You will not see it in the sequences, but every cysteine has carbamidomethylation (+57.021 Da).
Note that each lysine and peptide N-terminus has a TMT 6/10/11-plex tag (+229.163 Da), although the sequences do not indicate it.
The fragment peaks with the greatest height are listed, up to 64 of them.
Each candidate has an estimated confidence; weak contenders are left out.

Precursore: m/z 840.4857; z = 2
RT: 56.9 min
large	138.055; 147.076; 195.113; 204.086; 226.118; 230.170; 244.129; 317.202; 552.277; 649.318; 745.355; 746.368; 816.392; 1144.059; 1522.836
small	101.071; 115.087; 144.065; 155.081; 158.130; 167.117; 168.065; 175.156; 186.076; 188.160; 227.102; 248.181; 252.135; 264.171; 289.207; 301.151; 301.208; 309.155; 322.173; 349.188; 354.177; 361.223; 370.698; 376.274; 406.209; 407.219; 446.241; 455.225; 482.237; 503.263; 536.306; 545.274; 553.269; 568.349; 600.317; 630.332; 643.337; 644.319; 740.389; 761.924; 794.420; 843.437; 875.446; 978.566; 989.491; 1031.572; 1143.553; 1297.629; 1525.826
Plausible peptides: {"AEDKEICK": "70%"}
Observed mass: 1678.957 Da
What each peak is: intact tag at 230.170; b1 at 301.208; y1 at 376.274; y2 at 536.306; b3 at 545.274; y5++ at 568.349; b5 at 1031.572

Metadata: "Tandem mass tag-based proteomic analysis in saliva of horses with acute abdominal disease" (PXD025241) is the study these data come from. Organism(s): Equus caballus. The sample: material: saliva; mixed conditions: acute abdominal disease and healthy horses with pooled internal standard. The digest was prepared with trypsin. The instrument was Q Exactive Plus.